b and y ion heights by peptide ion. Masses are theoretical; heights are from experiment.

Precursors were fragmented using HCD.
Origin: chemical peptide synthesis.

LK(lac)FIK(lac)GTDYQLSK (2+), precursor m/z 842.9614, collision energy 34
> [147.11, 0.57] (y1+)
> [234.14, 0.13] (y2+)
> [314.21, 1.00] (b2+)
> [347.23, 0.20] (y3+)
> [461.28, 0.78] (b3+)
> [475.29, 0.20] (y4+)
> [524.29, 0.05] (b8++)
> [574.36, 0.07] (b4+)
> [638.35, 0.21] (y5+)
> [753.38, 0.10] (y6+)
> [854.43, 0.10] (y7+)
> [911.45, 0.57] (y8+)
> [1111.56, 0.42] (y9+)
> [1224.65, 0.29] (y10+)
> [1371.72, 0.34] (y11+)

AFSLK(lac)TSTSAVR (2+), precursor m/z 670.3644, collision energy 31
> [175.12, 0.20] (y1+)
> [219.11, 0.34] (b2+)
> [274.19, 0.08] (y2+)
> [306.14, 0.32] (b3+)
> [345.22, 0.04] (y3+)
> [419.23, 0.04] (b4+)
> [432.26, 0.08] (y4+)
> [461.25, 0.14] (y8++)
> [517.80, 0.04] (y9++)
> [533.30, 0.10] (y5+)
> [561.31, 0.01] (y10++)
> [619.34, 0.03] (b5+)
> [620.34, 0.38] (y6+)
> [634.85, 0.01] (y11++)
> [720.39, 0.01] (b6+)
> [721.38, 1.00] (y7+)
> [807.42, 0.01] (b7+)
> [921.50, 0.54] (y8+)
> [995.50, 0.01] (b9+)
> [1034.58, 0.15] (y9+)
> [1121.62, 0.27] (y10+)
> [1165.61, 0.01] (b11+)

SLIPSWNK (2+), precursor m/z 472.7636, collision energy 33
> [147.11, 0.16] (y1+)
> [201.12, 0.78] (b2+)
> [261.16, 0.21] (y2+)
> [314.21, 0.04] (b3+)
> [316.16, 0.19] (y5++)
> [447.24, 0.23] (y3+)
> [534.27, 0.20] (y4+)
> [631.32, 1.00] (y5+)
> [744.40, 0.17] (y6+)

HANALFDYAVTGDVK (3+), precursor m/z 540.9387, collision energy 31
> [147.11, 0.51] (y1+)
> [209.10, 0.12] (b2+)
> [246.18, 0.23] (y2+)
> [254.14, 0.05] (b5++)
> [327.67, 0.02] (b6++)
> [361.21, 0.02] (y3+)
> [385.19, 0.26] (b7++)
> [394.18, 0.38] (b4+)
> [418.23, 0.14] (y4+)
> [507.27, 0.27] (b5+)
> [519.28, 0.35] (y5+)
> [551.77, 0.04] (b10++)
> [602.29, 0.03] (b11++)
> [614.32, 0.01] (y11++)
> [618.35, 0.19] (y6+)
> [654.34, 0.15] (b6+)
> [688.32, 1.00] (b13++)
> [689.38, 0.24] (y7+)
> [769.36, 0.38] (b7+)
> [932.43, 0.05] (b8+)
> [967.47, 0.06] (y9+)
> [1003.46, 0.05] (b9+)
> [1114.54, 0.01] (y10+)
> [1474.70, 0.01] (b14+)

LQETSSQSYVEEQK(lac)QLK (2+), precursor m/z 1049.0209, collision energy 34
> [147.11, 0.23] (y1+)
> [242.15, 1.00] (b2+)
> [260.20, 0.23] (y2+)
> [371.19, 0.33] (b3+)
> [388.26, 0.26] (y3+)
> [588.37, 0.60] (y4+)
> [716.43, 0.27] (y5+)
> [845.47, 0.41] (y6+)
> [974.52, 0.60] (y7+)
> [1073.58, 0.66] (y8+)
> [1236.65, 0.24] (y9+)
> [1323.68, 0.59] (y10+)
> [1538.77, 0.17] (y12+)
> [1625.80, 0.17] (y13+)
> [1726.85, 0.18] (y14+)

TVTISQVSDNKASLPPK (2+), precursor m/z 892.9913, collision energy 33
> [147.11, 0.80] (y1+)
> [201.12, 0.26] (b2+)
> [244.17, 0.14] (y2+)
> [302.17, 0.24] (b3+)
> [341.22, 0.94] (y3+)
> [415.26, 0.36] (b4+)
> [454.30, 0.13] (y4+)
> [541.33, 1.00] (y5+)
> [587.31, 0.16] (b11++)
> [612.37, 0.43] (y6+)
> [729.41, 0.73] (b7+)
> [854.51, 0.17] (y8+)

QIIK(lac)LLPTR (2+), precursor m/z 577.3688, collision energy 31
> [175.12, 0.28] (y1+)
> [242.15, 0.42] (b2+)
> [276.17, 0.04] (y2+)
> [300.20, 0.14] (y5++)
> [355.23, 0.32] (b3+)
> [373.22, 1.00] (y3+)
> [400.26, 0.10] (y6++)
> [456.80, 0.10] (y7++)
> [486.30, 0.81] (y4+)
> [490.31, 0.01] (b8++)
> [513.34, 0.01] (y8++)
> [555.35, 0.08] (b4+)
> [599.39, 0.93] (y5+)
> [668.43, 0.05] (b5+)
> [799.50, 0.87] (y6+)
> [912.59, 0.98] (y7+)
> [1025.67, 0.06] (y8+)

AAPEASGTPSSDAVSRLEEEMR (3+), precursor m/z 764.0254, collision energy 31
> [143.08, 0.14] (b2+)
> [175.12, 0.36] (y1+)
> [240.13, 0.06] (b3+)
> [306.16, 0.19] (y2+)
> [369.18, 0.09] (b4+)
> [440.21, 0.04] (b5+)
> [527.25, 0.05] (b6+)
> [564.24, 0.02] (y4+)
> [574.79, 0.06] (y9++)
> [584.27, 0.02] (b7+)
> [610.31, 0.38] (y10++)
> [685.32, 0.09] (b8+)
> [693.29, 0.01] (y5+)
> [711.34, 0.37] (y12++)
> [782.37, 0.05] (b9+)
> [803.38, 0.64] (y14++)
> [806.37, 0.01] (y6+)
> [853.90, 0.29] (y15++)
> [869.40, 0.07] (b10+)
> [882.42, 0.42] (y16++)
> [925.93, 0.68] (y17++)
> [961.45, 1.00] (y18++)
> [1025.97, 0.31] (y19++)
> [1074.50, 0.22] (y20++)
> [1328.60, 0.01] (b15+)

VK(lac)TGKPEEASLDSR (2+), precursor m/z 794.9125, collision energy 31
> [175.12, 0.08] (y1+)
> [262.15, 0.64] (y2+)
> [300.19, 0.61] (b2+)
> [377.18, 0.02] (y3+)
> [401.24, 0.29] (b3+)
> [458.26, 0.09] (b4+)
> [490.26, 0.03] (y4+)
> [502.24, 0.04] (y9++)
> [550.29, 0.02] (b10++)
> [566.29, 0.05] (y10++)
> [577.29, 0.03] (y5+)
> [586.36, 0.02] (b5+)
> [594.80, 0.02] (y11++)
> [645.32, 0.17] (y12++)
> [648.33, 0.11] (y6+)
> [683.41, 0.01] (b6+)
> [745.38, 0.20] (y13++)
> [777.37, 0.24] (y7+)
> [812.45, 0.01] (b7+)
> [906.42, 0.06] (y8+)
> [941.49, 0.01] (b8+)
> [1003.47, 1.00] (y9+)
> [1131.56, 0.09] (y10+)
> [1188.59, 0.16] (y11+)
> [1212.65, 0.02] (b11+)
> [1289.63, 0.35] (y12+)
> [1327.67, 0.08] (b12+)

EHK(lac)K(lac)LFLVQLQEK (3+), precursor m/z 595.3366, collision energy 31
> [147.11, 0.36] (y1+)
> [202.61, 0.01] (y3++)
> [267.11, 0.12] (b2+)
> [276.16, 0.20] (y2+)
> [334.17, 0.49] (b4++)
> [372.72, 0.09] (y6++)
> [390.72, 0.26] (b5++)
> [404.21, 0.26] (y3+)
> [429.26, 0.02] (y7++)
> [464.25, 0.19] (b6++)
> [467.22, 0.41] (b3+)
> [517.30, 0.62] (y4+)
> [520.79, 0.04] (b7++)
> [645.36, 0.70] (y5+)
> [667.34, 0.86] (b4+)
> [690.90, 0.01] (b10++)
> [744.43, 1.00] (y6+)
> [780.43, 0.76] (b5+)
> [857.51, 0.56] (y7+)
> [927.49, 0.53] (b6+)
> [1004.58, 0.19] (y8+)
> [1040.58, 0.19] (b7+)
> [1117.66, 0.01] (y9+)
> [1139.65, 0.04] (b8+)
> [1267.70, 0.01] (b9+)

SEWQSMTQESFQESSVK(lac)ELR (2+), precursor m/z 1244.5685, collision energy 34
> [175.12, 0.48] (y1+)
> [217.08, 0.42] (b2+)
> [288.20, 0.69] (y2+)
> [403.16, 0.28] (b3+)
> [417.25, 0.39] (y3+)
> [617.36, 0.69] (y4+)
> [803.46, 0.38] (y6+)
> [890.49, 0.58] (y7+)
> [1019.54, 0.49] (y8+)
> [1147.60, 0.46] (y9+)
> [1294.66, 0.30] (y10+)
> [1381.70, 1.00] (y11+)
> [1510.74, 0.68] (y12+)
> [1638.80, 0.41] (y13+)
> [1739.84, 0.49] (y14+)

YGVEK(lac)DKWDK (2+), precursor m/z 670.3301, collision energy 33
> [147.11, 0.48] (y1+)
> [221.09, 0.86] (b2+)
> [262.14, 0.39] (y2+)
> [320.16, 0.21] (b3+)
> [446.23, 0.07] (y6++)
> [446.72, 0.02] (b7++)
> [448.22, 0.38] (y3+)
> [449.20, 0.09] (b4+)
> [510.75, 0.22] (y7++)
> [560.29, 0.38] (y8++)
> [576.31, 0.36] (y4+)
> [588.80, 0.66] (y9++)
> [597.28, 0.02] (b9++)
> [691.34, 0.44] (y5+)
> [764.35, 0.12] (b6+)
> [891.46, 0.70] (y6+)
> [892.44, 0.31] (b7+)
> [1020.50, 1.00] (y7+)
> [1078.52, 0.12] (b8+)
> [1119.57, 0.24] (y8+)
> [1176.59, 0.55] (y9+)
> [1193.55, 0.28] (b9+)

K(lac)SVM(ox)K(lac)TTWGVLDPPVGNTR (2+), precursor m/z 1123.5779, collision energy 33
> [175.12, 0.15] (y1+)
> [387.22, 0.04] (b3+)
> [447.23, 0.07] (y4+)
> [534.26, 0.03] (b4+)
> [740.40, 1.00] (y7+)
> [855.43, 0.03] (y8+)
> [1124.61, 0.61] (y11+)
> [1278.64, 0.04] (b10+)
> [1391.72, 0.03] (b11+)
> [1512.78, 0.04] (y14+)

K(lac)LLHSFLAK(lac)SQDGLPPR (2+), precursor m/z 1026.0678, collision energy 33
> [175.12, 0.38] (y1+)
> [314.21, 0.34] (b2+)
> [369.22, 0.63] (y3+)
> [427.29, 0.22] (b3+)
> [482.31, 0.05] (y4+)
> [539.33, 0.75] (y5+)
> [564.35, 0.28] (b4+)
> [651.38, 0.14] (b5+)
> [798.45, 0.13] (b6+)
> [812.93, 0.15] (y14++)
> [869.45, 0.39] (y8+)
> [869.47, 0.39] (y15++)
> [911.53, 0.08] (b7+)
> [982.57, 0.08] (b8+)
> [1069.56, 0.45] (y9+)
> [1140.60, 0.50] (y10+)
> [1182.69, 0.08] (b9+)
> [1253.68, 0.41] (y11+)
> [1400.75, 0.45] (y12+)
> [1487.79, 1.00] (y13+)
> [1624.84, 0.29] (y14+)
> [1682.91, 0.08] (b14+)
> [1737.93, 0.11] (y15+)